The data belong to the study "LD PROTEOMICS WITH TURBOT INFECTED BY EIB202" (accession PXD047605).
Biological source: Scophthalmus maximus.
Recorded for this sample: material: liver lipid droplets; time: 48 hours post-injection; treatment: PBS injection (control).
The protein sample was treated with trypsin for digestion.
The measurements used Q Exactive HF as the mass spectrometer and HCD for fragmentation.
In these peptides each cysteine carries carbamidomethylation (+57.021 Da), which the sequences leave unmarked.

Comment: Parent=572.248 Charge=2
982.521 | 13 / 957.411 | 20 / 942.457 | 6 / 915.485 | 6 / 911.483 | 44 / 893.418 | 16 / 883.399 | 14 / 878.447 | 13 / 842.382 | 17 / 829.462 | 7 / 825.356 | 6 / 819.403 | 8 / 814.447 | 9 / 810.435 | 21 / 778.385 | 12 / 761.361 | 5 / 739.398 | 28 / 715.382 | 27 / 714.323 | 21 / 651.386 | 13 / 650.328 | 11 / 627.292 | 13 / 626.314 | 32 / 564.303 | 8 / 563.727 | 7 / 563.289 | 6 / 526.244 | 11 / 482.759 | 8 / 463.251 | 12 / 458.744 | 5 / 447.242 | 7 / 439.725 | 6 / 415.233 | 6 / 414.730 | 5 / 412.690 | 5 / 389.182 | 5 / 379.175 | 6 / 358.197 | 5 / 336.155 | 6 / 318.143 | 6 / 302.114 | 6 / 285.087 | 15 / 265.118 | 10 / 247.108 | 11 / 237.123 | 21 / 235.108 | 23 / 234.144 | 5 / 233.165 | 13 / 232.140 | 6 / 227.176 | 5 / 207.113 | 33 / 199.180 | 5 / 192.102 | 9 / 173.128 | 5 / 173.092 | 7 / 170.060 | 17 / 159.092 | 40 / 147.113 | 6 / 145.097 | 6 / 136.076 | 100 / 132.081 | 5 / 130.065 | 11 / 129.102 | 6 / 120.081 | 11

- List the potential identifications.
  WDQSTFM[+15.9949]GR
Posterior probability: 0.99

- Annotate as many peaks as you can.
  159.092 imm. W; 714.323 y6+; 957.411 y8+; 842.382 y7+; 627.292 y5+; 778.385 y7-CH4SO+; 650.328 y6-CH4SO+; 526.244 y4+; 120.081 imm. F; 302.114 b2+; 379.175 y3+; 563.289 y5-CH4SO+; 232.140 y2+; 825.356 y7-NH3+; 412.690 y7-H2O++

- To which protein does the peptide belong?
  Sidoreflexin (SFXN2, A0A8D2ZY11), residues 13 to 21.

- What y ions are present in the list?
  y2, y3, y4, y5, y6, y7 and y8.

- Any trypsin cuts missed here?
  None were missed.

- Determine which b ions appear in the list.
  b2.